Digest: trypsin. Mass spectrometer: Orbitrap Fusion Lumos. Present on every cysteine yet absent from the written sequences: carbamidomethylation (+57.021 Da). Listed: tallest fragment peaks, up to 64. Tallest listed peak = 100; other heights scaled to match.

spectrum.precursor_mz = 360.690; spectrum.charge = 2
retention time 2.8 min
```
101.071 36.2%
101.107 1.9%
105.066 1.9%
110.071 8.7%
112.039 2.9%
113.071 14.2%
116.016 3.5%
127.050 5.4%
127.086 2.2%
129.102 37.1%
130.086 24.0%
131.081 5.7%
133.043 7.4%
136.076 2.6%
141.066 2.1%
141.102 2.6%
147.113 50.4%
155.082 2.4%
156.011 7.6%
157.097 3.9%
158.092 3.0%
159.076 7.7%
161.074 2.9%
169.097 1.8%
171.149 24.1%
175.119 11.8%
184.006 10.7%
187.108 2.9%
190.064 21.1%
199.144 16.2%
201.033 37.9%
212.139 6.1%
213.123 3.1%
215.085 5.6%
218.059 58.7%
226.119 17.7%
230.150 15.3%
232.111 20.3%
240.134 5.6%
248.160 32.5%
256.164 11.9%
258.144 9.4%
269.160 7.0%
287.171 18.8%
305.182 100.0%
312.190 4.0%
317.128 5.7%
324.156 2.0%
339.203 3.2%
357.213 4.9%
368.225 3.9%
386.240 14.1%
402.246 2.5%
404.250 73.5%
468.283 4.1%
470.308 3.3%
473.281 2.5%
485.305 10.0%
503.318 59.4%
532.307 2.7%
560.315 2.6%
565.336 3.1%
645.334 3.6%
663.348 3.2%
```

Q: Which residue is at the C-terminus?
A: The residue is lysine (K).

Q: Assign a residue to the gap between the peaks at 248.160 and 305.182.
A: The spacing comes out at 57.022. That corresponds to glycine (G), residue mass 57.021.

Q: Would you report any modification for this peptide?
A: Nope.

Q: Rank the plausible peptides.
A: {"GCVVGTK": "99%"}

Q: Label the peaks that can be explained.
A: 147.113 (y(1)), 248.160 (y(2)), 305.182 (y(3)), 404.250 (y(4)), 503.318 (y(5)), 663.348 (y(6)), 218.059 (b(2)), 317.128 (b(3)), 129.102 (y(1)-H2O), 130.086 (y(1)-NH3), 230.150 (y(2)-H2O), 287.171 (y(3)-H2O), 386.240 (y(4)-H2O), 485.305 (y(5)-H2O), 645.334 (y(6)-H2O), 190.064 (a(2)), 131.081 (GT-CO internal), 141.066 (GT-H2O internal), 157.097 (VG internal), 159.076 (GT internal), 171.149 (VV-CO internal), 199.144 (VV internal), 240.134 (VGT-H2O internal), 256.164 (VVG internal), 258.144 (VGT internal), 357.213 (VVGT internal), 101.107 (Imm-K), 133.043 (Imm-C(cam))

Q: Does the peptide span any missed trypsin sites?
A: No, none.

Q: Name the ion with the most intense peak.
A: The identity of the m/z 305.182 peak is y(3): the last 3 residues (GTK), charge 1+.